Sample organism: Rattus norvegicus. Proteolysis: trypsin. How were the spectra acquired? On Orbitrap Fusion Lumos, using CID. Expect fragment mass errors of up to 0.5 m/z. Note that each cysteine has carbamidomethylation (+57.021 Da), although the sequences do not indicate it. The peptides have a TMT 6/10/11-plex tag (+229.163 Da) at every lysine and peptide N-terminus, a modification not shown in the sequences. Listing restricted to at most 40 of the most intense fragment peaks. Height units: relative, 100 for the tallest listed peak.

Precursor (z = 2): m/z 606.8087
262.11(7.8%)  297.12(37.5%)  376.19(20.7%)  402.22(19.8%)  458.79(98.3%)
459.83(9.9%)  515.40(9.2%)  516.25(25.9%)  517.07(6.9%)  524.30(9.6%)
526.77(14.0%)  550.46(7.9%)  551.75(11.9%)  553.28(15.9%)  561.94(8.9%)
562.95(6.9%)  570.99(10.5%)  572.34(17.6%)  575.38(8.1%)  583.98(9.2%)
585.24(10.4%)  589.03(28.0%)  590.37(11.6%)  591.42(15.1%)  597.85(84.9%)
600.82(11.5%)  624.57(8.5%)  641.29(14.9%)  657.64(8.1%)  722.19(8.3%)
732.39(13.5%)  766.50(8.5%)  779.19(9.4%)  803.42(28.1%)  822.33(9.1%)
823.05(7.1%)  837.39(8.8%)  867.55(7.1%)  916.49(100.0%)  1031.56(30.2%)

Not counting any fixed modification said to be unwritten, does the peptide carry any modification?
No, none to report.

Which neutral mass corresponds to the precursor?
Applying (m/z − 1.00728) × 2 yields 1211.603 Da.

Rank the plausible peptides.
* TGAICAIDY: 0.99

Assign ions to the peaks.
916.49 -> b7; 597.85 -> parent-H2O++; 297.12 -> y2; 1031.56 -> b8; 803.42 -> b6; 572.34 -> b4; 641.29 -> y5; 732.39 -> b5